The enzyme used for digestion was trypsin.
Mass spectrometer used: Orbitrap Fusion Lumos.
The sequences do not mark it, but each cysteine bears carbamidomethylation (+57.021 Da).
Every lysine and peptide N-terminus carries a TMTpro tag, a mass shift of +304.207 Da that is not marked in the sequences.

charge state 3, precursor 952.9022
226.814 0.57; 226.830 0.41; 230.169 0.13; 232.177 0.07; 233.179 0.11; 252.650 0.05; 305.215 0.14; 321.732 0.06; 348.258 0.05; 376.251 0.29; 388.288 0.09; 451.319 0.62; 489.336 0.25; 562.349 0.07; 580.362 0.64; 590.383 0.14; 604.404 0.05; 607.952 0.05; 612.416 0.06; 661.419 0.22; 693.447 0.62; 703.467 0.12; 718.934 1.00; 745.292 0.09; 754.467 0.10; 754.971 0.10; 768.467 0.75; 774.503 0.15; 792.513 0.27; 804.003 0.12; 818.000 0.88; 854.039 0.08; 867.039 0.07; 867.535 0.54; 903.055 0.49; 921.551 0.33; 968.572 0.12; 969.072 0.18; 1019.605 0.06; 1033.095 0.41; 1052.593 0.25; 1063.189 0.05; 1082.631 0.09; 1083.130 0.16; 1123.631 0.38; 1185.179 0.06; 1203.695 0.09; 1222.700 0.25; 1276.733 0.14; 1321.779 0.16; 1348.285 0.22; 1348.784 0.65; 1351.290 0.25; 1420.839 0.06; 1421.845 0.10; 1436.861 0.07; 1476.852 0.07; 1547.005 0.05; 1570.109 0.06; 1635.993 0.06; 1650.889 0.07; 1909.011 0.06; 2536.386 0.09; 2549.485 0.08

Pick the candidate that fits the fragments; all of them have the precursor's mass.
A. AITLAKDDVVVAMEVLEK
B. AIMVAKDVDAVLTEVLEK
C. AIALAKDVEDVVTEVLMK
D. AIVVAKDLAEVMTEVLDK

AITLAKDDVVVAMEVLEK (A). Matched b and y fragment ions: 27 for A, 14 for B, 7 for C and 4 for D.

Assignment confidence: very high, 99%
Labelled peaks:
cleaved tag: 305.215
a1+: 348.258
b1+: 376.251
y1+: 451.319
b2+: 489.336
y2-H2O+: 562.349
y2+: 580.362
b3+: 590.383
b7++: 661.419
y3+: 693.447
b4+: 703.467
b8++: 718.934
b9++: 768.467
b5+: 774.503
y4+: 792.513
b10++: 818.000
b11++: 867.535
b12++: 903.055
y5+: 921.551
b13++: 968.572
b13++ iso1: 969.072
b14++: 1033.095
y6+: 1052.593
b15++: 1082.631
b15++ iso1: 1083.130
y7+: 1123.631
b17++: 1203.695
y8+: 1222.700
y9+: 1321.779
y10+: 1420.839
y10+ iso1: 1421.845
b8+: 1436.861
y12+: 1650.889